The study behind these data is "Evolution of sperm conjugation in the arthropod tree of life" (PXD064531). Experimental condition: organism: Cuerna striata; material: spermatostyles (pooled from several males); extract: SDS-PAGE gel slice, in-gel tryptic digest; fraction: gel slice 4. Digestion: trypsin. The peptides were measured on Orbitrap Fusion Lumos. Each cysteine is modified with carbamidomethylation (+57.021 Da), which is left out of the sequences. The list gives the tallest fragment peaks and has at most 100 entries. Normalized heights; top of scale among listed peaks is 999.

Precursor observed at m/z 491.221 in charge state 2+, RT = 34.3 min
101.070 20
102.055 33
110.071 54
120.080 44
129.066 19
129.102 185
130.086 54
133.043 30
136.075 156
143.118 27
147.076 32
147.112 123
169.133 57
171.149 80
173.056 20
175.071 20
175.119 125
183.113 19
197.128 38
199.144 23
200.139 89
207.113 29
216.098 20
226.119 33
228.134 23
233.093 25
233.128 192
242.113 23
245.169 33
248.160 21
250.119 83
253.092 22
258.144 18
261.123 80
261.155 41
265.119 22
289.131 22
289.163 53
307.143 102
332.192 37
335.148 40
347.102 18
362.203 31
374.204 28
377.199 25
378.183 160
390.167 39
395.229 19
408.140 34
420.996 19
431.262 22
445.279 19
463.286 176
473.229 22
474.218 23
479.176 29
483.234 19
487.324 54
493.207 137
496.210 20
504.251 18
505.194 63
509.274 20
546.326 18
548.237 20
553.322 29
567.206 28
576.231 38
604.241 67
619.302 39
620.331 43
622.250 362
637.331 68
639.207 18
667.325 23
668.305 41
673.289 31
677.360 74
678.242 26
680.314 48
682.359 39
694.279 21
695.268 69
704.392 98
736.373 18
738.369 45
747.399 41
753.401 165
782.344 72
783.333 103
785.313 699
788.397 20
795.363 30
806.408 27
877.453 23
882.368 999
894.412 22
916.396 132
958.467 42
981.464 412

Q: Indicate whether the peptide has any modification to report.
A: No, nothing to report.

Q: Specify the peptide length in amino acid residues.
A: Residues: 8.

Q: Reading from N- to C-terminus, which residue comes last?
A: K (lysine).

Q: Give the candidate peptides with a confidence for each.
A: VPYEDACK, 99%

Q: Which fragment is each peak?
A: 102.055 Imm-E, 129.102 y1-H2O, 130.086 y1-NH3, 133.043 Imm-C(cam), 136.075 Imm-Y, 147.112 y1, 169.133 a2, 197.128 b2, 233.128 int. PY-CO, 261.123 int. PY, 289.131 y2-H2O, 307.143 y2, 347.102 int. DAC, 378.183 y3, 390.167 int. PYE, 408.140 int. YED, 479.176 int. YEDA, 493.207 y4, 505.194 int. PYED, 576.231 int. PYEDA, 604.241 y5-H2O, 622.250 y5, 785.313 y6, 882.368 y7

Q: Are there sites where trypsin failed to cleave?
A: No, none.

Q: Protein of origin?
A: Uncharacterized protein (g.19626, A0A1B6G1C7, Cuerna arida), residues 201 to 208.

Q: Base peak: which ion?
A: That's y7 at m/z 882.368, in other words the last 7 residues (PYEDACK), charge 1+.

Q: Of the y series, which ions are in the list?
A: y1, y2, y3, y4, y5, y6 and y7.